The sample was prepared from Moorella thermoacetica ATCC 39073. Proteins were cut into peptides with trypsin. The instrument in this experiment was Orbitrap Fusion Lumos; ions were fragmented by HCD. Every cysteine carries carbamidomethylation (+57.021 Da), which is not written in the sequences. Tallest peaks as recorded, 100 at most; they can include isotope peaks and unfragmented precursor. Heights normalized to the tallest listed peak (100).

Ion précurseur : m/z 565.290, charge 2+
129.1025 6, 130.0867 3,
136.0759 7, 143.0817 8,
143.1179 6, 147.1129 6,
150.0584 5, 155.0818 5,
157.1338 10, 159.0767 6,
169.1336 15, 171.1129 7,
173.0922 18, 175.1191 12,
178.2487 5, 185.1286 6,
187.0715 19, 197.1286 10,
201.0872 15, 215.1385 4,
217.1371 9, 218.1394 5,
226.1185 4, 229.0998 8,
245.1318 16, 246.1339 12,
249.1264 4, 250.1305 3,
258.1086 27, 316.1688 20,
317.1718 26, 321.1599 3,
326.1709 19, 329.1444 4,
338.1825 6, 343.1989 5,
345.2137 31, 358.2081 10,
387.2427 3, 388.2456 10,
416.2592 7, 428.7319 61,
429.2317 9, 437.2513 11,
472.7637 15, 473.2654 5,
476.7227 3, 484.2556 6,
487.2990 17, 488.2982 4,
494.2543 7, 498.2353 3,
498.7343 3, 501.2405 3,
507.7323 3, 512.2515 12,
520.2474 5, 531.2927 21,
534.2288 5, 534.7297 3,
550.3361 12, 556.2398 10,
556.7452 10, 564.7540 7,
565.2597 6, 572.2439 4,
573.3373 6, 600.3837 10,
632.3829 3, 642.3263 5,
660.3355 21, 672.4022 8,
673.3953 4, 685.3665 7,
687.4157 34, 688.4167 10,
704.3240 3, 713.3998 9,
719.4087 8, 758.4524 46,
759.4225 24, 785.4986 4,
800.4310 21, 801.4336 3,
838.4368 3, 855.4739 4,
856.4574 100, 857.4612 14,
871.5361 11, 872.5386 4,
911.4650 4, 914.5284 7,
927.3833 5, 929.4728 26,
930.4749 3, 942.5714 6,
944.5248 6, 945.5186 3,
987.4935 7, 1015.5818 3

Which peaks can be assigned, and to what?
856.4574 (y7), 428.7319 (y7++), 345.2137 (y3), 660.3355 (y5), 531.2927 (y4), 326.1709 (internal-PVE), 857.4612 (y7 iso1), 512.2515 (internal-PVEW), 429.2317 (y7++ iso1), 143.0817 (b2), 494.2543 (y8++), 987.4935 (y8), 147.1129 (y1), 129.1025 (y1-H2O), 642.3263 (y5-H2O), 130.0867 (y1-NH3)

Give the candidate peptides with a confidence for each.
#1 AAMPVEWPTK 99%
Probably mixed in: GEALASIAAVAR, charge 2, m/z 564.82; its peaks: 175.1191 (y1), 187.0715 (b2), 258.1086 (b3), 416.2592 (y4), 487.2990 (y5), 600.3837 (y6), 687.4157 (y7), 758.4524 (y8), 871.5361 (y9), 942.5714 (y10)